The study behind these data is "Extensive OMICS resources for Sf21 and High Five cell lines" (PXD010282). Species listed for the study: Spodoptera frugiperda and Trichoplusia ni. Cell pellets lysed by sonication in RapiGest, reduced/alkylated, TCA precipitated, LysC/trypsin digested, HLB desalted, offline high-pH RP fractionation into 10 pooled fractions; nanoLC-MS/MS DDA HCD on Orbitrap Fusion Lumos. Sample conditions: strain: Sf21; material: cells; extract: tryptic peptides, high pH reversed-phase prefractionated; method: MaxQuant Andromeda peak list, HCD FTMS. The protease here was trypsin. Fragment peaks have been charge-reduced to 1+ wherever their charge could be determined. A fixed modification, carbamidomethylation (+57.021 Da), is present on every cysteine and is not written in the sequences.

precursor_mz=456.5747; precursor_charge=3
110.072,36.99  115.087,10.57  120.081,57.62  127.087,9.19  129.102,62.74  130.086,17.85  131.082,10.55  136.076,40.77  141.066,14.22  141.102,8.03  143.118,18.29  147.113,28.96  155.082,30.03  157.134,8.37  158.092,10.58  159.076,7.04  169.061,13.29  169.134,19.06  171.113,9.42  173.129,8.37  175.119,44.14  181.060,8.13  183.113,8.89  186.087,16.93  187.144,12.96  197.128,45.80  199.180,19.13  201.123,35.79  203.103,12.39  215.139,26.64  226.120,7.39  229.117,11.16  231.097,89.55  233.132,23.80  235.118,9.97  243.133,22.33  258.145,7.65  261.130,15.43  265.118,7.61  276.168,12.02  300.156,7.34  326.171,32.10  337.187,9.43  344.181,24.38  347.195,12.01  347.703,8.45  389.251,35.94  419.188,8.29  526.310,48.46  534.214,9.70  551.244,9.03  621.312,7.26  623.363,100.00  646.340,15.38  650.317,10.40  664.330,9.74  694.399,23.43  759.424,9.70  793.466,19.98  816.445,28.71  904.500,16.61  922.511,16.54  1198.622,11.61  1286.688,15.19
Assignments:
175.119 y1+
276.168 y2+
389.251 y3+
526.310 y4+
623.363 y5+
694.399 y6+
347.703 y6++
793.466 y7+
922.511 y8+
186.087 b2+
904.500 y8-H2O+
169.061 b2-NH3+
158.092 a2+
300.156 internal EVA
110.072 immonium H
Possible identities:
1. ANM[Oxidation]LEVAPHLTR | firm
Formula: C58H98N18O18S | Monoisotopic mass: 1366.7027 Da | Precursor error: -0.3 ppm | Explained intensity: 30% | Bond coverage: 9 of 11 | Measured neutral mass: 1366.702 Da